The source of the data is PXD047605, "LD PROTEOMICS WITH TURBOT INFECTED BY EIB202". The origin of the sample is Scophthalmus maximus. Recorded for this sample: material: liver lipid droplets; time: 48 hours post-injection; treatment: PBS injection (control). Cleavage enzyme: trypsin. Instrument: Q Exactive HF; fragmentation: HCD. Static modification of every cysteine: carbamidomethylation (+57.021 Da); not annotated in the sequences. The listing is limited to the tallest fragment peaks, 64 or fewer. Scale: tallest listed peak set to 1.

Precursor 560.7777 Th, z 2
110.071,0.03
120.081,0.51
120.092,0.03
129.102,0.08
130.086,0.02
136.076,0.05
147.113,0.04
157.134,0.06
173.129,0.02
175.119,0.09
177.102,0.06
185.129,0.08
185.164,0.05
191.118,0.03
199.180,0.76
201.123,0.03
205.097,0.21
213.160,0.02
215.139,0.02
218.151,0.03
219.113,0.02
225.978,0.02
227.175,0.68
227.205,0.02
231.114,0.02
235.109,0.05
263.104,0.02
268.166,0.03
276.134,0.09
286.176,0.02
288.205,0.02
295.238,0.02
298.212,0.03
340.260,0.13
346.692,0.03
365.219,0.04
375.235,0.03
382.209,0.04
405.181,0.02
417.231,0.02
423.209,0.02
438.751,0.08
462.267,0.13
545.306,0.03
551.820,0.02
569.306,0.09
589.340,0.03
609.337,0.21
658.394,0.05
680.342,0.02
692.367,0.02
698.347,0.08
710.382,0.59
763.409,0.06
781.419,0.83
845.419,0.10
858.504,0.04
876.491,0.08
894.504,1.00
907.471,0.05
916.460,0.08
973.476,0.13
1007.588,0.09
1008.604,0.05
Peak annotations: 147.113: y1+ | 218.151: y2+ | 365.219: y3+ | 569.306: y5+ | 698.347: y6+ | 845.419: y7+ | 916.460: y8+ | 973.476: y9+ | 205.097: b2+ | 276.134: b3+ | 423.209: b4+ | 129.102: y1-H2O+ | 130.086: y1-NH3+ | 201.123: y2-NH3+ | 680.342: y6-H2O+ | 177.102: a2+ | 120.081: F immonium
Match: FGAFEGFFAK
Posterior probability: 0.99
Error: +1.7 ppm
Share of listed intensity explained: 22%
Bonds covered: 8 of 9
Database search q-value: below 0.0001
Measured neutral mass: 1119.541 Da
Residues whose order the peaks leave open: G6-F7
Probable second peptide in the scan: LLLATFSSLR, charge 2, m/z 560.84; its peaks: 175.119: y1+ | 227.175: b2+ | 288.205: y2+ | 340.260: b3+ | 375.235: y3+ | 462.267: y4+ | 609.337: y5+ | 710.382: y6+ | 781.419: y7+ | 894.504: y8+ | 1007.588: y9+